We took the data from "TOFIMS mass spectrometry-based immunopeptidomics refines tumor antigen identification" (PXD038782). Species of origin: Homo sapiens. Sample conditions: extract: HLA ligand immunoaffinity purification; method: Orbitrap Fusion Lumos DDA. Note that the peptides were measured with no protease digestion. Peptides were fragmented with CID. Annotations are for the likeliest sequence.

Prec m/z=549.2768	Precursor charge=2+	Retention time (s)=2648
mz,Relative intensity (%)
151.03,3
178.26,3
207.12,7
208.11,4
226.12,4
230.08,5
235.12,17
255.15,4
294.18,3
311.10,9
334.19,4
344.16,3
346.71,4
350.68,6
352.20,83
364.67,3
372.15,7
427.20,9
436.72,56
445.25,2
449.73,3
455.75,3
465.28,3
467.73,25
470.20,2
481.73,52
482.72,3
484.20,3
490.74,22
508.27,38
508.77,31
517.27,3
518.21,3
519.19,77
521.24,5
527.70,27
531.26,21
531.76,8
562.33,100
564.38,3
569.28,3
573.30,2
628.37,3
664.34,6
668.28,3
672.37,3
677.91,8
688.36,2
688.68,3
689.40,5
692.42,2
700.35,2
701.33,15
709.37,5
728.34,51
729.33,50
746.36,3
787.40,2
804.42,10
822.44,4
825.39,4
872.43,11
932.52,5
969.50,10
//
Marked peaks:
255.15,y2
352.20,y3
465.28,y4
562.33,y5
709.37,y6
872.43,y7
436.72,y7++
226.12,b2
746.36,b6
490.74,b8++
334.19,y3-H2O
208.11,b2-H2O
372.15,b3-NH3
518.21,b4-H2O
519.19,b4-NH3
728.34,b6-H2O
729.33,b6-NH3
825.39,b7-H2O
481.73,b8-H2O++
207.12,internal PH-CO
235.12,internal PH
311.10,internal YM[Oxidation]
445.25,internal PIPH
521.24,internal YM[Oxidation]PI
Peptide: QPYM[Oxidation]PIPHV
Confidence: confident
Mods: oxidation on M4
Molecular formula: C51H76N12O13S
Calculated monoisotopic mass: 1096.5376 Da
Error: +1.4 ppm
Intensity explained: 66%
Cleavages seen: 7 of 8
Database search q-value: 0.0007
From protein: Inner nuclear membrane protein Man1 (LEMD3, Q9Y2U8)
Location: 691-699
Observed mass: 1096.539 Da